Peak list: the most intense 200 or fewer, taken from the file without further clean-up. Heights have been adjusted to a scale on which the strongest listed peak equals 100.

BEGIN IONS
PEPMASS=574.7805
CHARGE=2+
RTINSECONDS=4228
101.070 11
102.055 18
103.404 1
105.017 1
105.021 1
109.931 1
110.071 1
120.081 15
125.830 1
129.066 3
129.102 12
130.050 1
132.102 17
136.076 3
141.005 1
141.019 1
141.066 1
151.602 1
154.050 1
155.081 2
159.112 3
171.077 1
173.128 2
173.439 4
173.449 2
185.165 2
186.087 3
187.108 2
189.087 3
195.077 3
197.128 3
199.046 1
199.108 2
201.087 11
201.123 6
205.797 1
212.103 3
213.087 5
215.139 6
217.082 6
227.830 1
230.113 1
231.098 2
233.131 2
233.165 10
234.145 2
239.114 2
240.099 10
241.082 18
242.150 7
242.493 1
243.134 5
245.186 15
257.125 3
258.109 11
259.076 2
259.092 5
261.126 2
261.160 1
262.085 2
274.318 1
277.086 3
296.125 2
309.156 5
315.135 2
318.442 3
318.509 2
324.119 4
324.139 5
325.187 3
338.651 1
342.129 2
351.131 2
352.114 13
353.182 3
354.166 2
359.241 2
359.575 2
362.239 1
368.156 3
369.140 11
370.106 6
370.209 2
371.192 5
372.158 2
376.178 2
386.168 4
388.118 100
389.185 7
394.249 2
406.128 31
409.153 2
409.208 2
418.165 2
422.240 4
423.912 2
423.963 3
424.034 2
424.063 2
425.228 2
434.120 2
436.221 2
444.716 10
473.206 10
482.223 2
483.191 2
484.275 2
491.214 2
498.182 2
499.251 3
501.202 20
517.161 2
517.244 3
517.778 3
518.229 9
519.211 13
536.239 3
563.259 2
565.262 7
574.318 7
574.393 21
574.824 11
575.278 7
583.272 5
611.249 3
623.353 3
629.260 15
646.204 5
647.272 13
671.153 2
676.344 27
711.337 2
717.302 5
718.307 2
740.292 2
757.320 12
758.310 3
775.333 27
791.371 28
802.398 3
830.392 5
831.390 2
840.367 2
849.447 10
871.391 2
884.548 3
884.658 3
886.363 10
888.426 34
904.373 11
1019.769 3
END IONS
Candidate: EEM[Oxidation]LQQELL
Match probability: 99%
Mods: oxidation on M3; Formula: C48H81N11O19S; Share of listed intensity explained: 49%; Measured neutral mass: 1147.546 Da
Explained peaks: {"132.102": "y1", "245.186": "y2", "259.092": "b2", "406.128": "b3", "519.211": "b4", "647.272": "b5", "775.333": "b6", "904.373": "b7", "484.275": "y4-H2O", "241.082": "b2-H2O", "342.129": "b3-CH4SO", "388.118": "b3-H2O", "501.202": "b4-H2O", "583.272": "b5-CH4SO", "629.260": "b5-H2O", "757.320": "b6-H2O", "758.310": "b6-NH3", "886.363": "b7-H2O", "102.055": "a1", "231.098": "a2", "491.214": "a4", "215.139": "int EL-CO", "230.113": "int QE-CO", "233.131": "int M[Oxidation]L-CO", "240.099": "int QE-H2O", "242.150": "int LQ", "243.134": "int EL", "257.125": "int QQ", "258.109": "int QE", "259.076": "int EM[Oxidation]-H2O", "261.126": "int M[Oxidation]L", "277.086": "int EM[Oxidation]", "353.182": "int QEL-H2O", "368.156": "int QQE-H2O", "370.209": "int LQQ", "371.192": "int QEL", "386.168": "int QQE", "389.185": "int M[Oxidation]LQ", "499.251": "int LQQE", "517.244": "int M[Oxidation]LQQ", "518.229": "int EM[Oxidation]LQ", "101.070": "immonium Q"}

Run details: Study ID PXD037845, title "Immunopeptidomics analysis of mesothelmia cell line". The specimen is from Homo sapiens. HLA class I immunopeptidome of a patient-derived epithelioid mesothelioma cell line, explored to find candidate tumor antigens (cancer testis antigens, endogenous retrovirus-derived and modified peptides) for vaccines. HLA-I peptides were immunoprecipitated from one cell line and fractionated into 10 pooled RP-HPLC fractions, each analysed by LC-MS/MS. Enzyme: none (no digestion step). Spectra were acquired on Orbitrap Fusion.